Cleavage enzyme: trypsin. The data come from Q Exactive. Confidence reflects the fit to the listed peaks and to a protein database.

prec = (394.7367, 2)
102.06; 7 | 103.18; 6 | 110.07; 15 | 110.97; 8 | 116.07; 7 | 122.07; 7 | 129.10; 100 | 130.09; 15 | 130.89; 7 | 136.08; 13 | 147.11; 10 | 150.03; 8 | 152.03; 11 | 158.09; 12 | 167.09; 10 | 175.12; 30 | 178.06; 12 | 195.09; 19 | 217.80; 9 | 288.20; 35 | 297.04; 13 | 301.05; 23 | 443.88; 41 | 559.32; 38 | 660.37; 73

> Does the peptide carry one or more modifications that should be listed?
No reportable modification.

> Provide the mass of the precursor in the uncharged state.
Using (m/z − 1.00728) × 2, the mass is 787.459 Da.

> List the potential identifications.
KTAAELR, confident

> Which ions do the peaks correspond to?
mz,ion
175.12,y1
288.20,y2
559.32,y5
660.37,y6
158.09,y1-NH3
102.06,imm. E